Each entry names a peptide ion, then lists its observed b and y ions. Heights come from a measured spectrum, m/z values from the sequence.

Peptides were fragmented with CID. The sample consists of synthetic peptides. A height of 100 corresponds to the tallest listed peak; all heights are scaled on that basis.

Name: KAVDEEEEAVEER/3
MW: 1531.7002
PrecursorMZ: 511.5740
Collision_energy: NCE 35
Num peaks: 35
175.119 2 y1
200.139 1 b2
217.106 1 y3++
266.640 13 y4++
272.142 1 b5++
299.208 5 b3
302.158 13 y5++
304.162 18 y2
336.664 2 b6++
366.680 5 y6++
401.185 9 b7++
414.235 3 b4
431.201 3 y7++
433.204 92 y3
465.706 43 b8++
495.722 1 y8++
501.225 100 b9++
532.273 70 y4
543.277 6 b5
550.759 50 b10++
560.244 1 y9++
603.310 33 y5
615.280 19 b11++
617.757 7 y10++
667.291 1 y11++
672.320 11 b6
679.802 6 b12++
702.810 1 y12++
732.352 10 y6
801.362 11 b7
861.395 1 y7
930.405 16 b8
1001.442 25 b9
1100.511 1 b10
1119.480 1 y9

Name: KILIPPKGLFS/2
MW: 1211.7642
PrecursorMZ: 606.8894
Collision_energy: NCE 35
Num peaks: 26
242.186 3 b2
253.118 2 y2
276.163 1 y5++
283.207 1 b5++
355.270 4 b3
366.202 1 y3
373.216 1 y7++
423.224 1 y4
424.292 1 b8++
429.758 1 y8++
468.354 52 b4
480.834 1 b9++
486.300 1 y9++
551.319 1 y5
554.368 10 b10++
565.407 2 b5
648.372 2 y6
662.460 1 b6
745.424 100 y7
790.555 2 b7
847.576 1 b8
858.508 11 y8
960.660 4 b9
971.592 20 y9
1084.677 13 y10
1107.729 1 b10

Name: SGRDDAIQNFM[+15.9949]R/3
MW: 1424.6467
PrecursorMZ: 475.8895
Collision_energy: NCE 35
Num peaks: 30
151.085 1 b3++
175.119 7 y1
235.115 1 y3++
266.112 1 b5++
292.136 12 y4++
301.162 3 b3
301.630 3 b6++
322.154 15 y2
356.166 65 y5++
358.172 53 b7++
412.708 36 y6++
416.189 1 b4
422.201 74 b8++
448.226 7 y7++
469.223 37 y3
479.223 1 b9++
531.216 4 b5
552.757 9 b10++
583.266 100 y4
602.253 50 b6
626.275 13 b11++
641.304 4 y10++
711.324 75 y5
715.337 56 b7
824.408 1 y6
843.396 6 b8
895.445 1 y7
957.438 1 b9
1010.472 1 y8
1104.507 1 b10

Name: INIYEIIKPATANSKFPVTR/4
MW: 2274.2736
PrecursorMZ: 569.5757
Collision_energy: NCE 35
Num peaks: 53
175.119 1 y1
228.134 13 b2
236.648 1 y4++
276.167 1 y2
310.182 1 y5++
341.218 3 b3
374.208 1 y10+++
374.229 1 y6++
375.235 1 y3
397.888 1 y11+++
417.745 1 y7++
430.238 5 y12+++
472.288 3 y4
472.937 5 y13+++
474.767 1 y8++
494.297 1 b8++
504.282 1 b4
510.631 3 y14+++
548.326 10 y15+++
552.982 1 b15+++
560.809 7 y10++
578.342 1 b10++
591.340 8 y16+++
596.328 1 y11++
602.005 1 b16+++
619.356 3 y5
633.324 1 b5
634.356 1 b17+++
644.854 13 y12++
645.695 100 y17+++
667.379 1 b18+++
683.389 3 y18+++
708.902 2 y13++
746.408 1 b6
747.451 1 y6
764.922 1 b14++
765.444 3 y14++
821.986 1 y15++
828.970 1 b15++
834.483 1 y7
859.492 2 b7
886.507 1 y16++
902.504 1 b16++
948.526 1 y8
968.039 1 y17++
987.587 1 b8
1024.581 1 y18++
1120.611 1 y10
1155.677 1 b10
1191.648 1 y11
1288.701 1 y12
1416.796 1 y13
1441.805 1 b13

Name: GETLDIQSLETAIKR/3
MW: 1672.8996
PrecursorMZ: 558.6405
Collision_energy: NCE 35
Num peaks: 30
175.119 1 y1
187.071 9 b2
244.171 1 y4++
288.119 4 b3
294.695 2 y5++
303.214 1 y2
359.216 1 y6++
401.203 2 b4
415.758 1 y7++
416.298 2 y3
459.274 6 y8++
487.335 6 y4
516.230 1 b5
523.304 17 y9++
579.846 23 y10++
588.383 2 y5
629.314 1 b6
637.359 58 y11++
693.901 36 y12++
717.425 1 y6
744.425 100 y13++
750.401 1 b14++
757.373 1 b7
830.509 1 y7
844.405 1 b8
917.541 1 y8
957.489 1 b9
1045.600 1 y9
1086.531 1 b10
1273.711 1 y11

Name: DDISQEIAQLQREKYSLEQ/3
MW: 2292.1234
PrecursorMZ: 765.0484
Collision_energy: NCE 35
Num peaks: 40
231.061 1 b2
276.119 3 y2
344.145 4 b3
384.200 1 y6++
389.203 2 y3
431.177 3 b4
476.235 2 y4
526.772 4 y8++
559.236 2 b5
590.801 6 y9++
639.298 8 y5
688.278 11 b6
699.355 4 b12++
711.373 14 y11++
746.891 20 y12++
767.393 1 y6
801.362 5 b7
803.433 21 y13++
827.923 14 b14++
867.955 15 y14++
872.400 6 b8
896.436 3 y7
909.455 17 b15++
931.984 24 y15++
952.971 24 b16++
975.500 99 y16++
1000.458 16 b9
1009.513 100 b17++
1032.042 16 y17++
1052.537 1 y8
1074.034 95 b18++
1089.556 1 y18++
1113.542 6 b10
1180.596 1 y9
1241.601 4 b11
1293.680 1 y10
1397.702 2 b12
1421.738 1 y11
1526.745 2 b13
1654.839 1 b14

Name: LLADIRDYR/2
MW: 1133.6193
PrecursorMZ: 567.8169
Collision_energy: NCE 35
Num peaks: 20
175.119 2 y1
227.175 1 b2
298.213 1 b3
305.159 1 y4++
338.182 86 y2
361.701 13 y5++
399.229 1 b7++
413.239 1 b4
419.214 1 y6++
453.209 1 y3
454.733 1 y7++
511.275 1 y8++
526.324 1 b5
609.310 1 y4
682.425 1 b6
722.394 1 y5
797.452 100 b7
837.421 1 y6
908.458 1 y7
960.515 1 b8

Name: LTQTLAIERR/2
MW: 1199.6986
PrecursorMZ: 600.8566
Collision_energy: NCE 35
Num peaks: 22
175.119 18 y1
215.139 8 b2
322.696 2 y5++
331.220 100 y2
343.198 6 b3
379.238 9 y6++
429.761 8 y7++
444.245 13 b4
460.263 8 y3
493.791 23 y8++
544.315 26 y9++
557.329 19 b5
573.347 18 y4
628.366 29 b6
644.384 21 y5
741.451 18 b7
757.468 17 y6
858.516 8 y7
870.493 18 b8
986.574 13 y8
1026.594 49 b9
1087.622 1 y9

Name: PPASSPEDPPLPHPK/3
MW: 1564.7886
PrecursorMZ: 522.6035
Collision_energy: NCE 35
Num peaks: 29
195.113 1 b2
239.642 1 y4++
244.166 3 y2
266.150 1 b3
296.184 1 y5++
344.711 2 y6++
353.182 1 b4
381.224 1 y3
393.237 100 y7++
440.214 9 b5
450.751 6 y8++
478.277 6 y4
537.267 1 b6
563.798 1 y10++
591.361 1 y5
607.314 1 y11++
650.830 1 y12++
661.822 5 b13++
666.309 7 b7
686.349 1 y13++
688.414 14 y6
710.349 1 b14++
734.875 1 y14++
781.336 47 b8
785.467 5 y7
878.389 1 b9
900.494 1 y8
1029.536 1 y9
1088.526 1 b11